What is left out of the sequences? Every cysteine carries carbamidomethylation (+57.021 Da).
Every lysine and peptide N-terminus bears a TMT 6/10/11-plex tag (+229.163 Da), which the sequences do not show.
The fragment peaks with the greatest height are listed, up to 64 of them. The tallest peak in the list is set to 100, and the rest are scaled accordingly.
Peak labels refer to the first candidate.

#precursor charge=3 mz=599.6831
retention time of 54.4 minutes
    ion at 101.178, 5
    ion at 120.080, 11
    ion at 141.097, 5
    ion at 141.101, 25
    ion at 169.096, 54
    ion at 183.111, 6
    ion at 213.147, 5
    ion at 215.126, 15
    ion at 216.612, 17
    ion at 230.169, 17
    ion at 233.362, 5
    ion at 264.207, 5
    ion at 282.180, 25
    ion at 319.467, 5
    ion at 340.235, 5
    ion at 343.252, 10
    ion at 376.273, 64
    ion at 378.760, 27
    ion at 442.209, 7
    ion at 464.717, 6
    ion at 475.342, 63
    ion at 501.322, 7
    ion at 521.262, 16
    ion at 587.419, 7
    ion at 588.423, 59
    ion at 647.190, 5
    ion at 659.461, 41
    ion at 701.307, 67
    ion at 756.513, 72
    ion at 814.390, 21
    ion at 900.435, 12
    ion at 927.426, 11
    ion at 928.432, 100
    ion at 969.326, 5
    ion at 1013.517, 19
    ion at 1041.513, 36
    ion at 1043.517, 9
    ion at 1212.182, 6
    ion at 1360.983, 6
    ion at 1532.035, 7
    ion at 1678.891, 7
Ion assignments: y1 = 376.27, y2 = 475.34, y3 = 588.42, y4 = 659.46, y5 = 756.51, y5^2+ = 378.76, b1 = 343.25, b3 = 701.31, b4 = 814.39, b5 = 928.43, b6 = 1041.51, a5 = 900.44, a6 = 1013.52, internal PA-CO = 141.10, internal PA = 169.10, internal IPA = 282.18, intact tag = 230.17
Putative peptide: IY(ph)DLNIPALVK
Posterior probability: 50%
Other candidates: LY(ph)DLNLPALVK - 50%
Precursor neutral mass: 1796.027 Da

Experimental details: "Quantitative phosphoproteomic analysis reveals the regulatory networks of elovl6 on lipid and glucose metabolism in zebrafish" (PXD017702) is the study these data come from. organism=Danio rerio. Experimental condition: material: liver; extract: IMAC phosphopeptide enrichment; tmt mix: wild type and elovl6 knockout livers. Cleavage enzyme: trypsin. Fragmentation was carried out by HCD, with Q Exactive Plus as the instrument.